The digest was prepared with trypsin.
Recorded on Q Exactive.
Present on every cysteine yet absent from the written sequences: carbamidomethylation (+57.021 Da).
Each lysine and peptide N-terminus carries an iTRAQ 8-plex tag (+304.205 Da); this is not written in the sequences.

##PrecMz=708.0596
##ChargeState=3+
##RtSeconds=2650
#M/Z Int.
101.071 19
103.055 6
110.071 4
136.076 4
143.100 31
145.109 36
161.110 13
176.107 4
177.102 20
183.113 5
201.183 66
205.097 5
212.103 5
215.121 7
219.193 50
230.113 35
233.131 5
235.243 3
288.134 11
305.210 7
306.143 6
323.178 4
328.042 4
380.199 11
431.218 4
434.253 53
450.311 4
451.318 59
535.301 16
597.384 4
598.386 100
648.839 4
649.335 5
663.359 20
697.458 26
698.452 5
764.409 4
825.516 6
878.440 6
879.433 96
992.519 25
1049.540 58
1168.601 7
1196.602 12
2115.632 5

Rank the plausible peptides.
ETQTDIGFTQVFK (almost certain, 99%)

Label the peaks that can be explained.
101.071 immonium Q, 177.102 GF-CO internal, 205.097 GF internal, 212.103 TQ-H2O internal, 230.113 TQ internal, 288.134 GFT-H2O internal, 305.210 cleaved tag, 306.143 GFT internal, 434.253 b1, 451.318 y1, 535.301 b2, 598.386 y2, 663.359 b3, 697.458 y3, 764.409 b4, 825.516 y4, 879.433 b5, 992.519 b6, 1049.540 b7, 1196.602 b8

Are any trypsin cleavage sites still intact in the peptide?
It has none.

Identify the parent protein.
MHC class I antigen (A0A141BTN9), residues 77 to 89; the same sequence is also encoded elsewhere (other genes: 4).

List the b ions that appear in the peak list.
b1, b2, b3, b4, b5, b6, b7 and b8.

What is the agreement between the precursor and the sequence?
We calculate m/z 708.0595, so the error is +0.1 ppm.